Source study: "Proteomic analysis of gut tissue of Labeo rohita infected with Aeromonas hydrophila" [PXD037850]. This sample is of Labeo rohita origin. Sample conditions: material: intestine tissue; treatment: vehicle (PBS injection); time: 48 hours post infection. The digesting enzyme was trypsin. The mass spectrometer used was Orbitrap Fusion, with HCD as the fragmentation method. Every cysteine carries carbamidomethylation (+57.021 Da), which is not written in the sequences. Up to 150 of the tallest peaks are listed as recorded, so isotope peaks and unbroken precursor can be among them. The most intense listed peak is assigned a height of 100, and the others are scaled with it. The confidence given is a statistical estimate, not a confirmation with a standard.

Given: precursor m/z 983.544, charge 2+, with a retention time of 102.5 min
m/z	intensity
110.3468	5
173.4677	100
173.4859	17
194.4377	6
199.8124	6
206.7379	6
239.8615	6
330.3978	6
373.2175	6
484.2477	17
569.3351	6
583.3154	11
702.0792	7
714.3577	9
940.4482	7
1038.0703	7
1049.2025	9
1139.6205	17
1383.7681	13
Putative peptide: (carb)-LQQAVMLGALTEVPVPTR
Est. probability: 0.35
Competing matches: none of these 0.65
Fragment ions:
y(3)	373.2175
b(4)	484.2477
y(5)	569.3351
b(5)	583.3154
b(6)	714.3577
y(11)	1139.6205
y(13)	1383.7681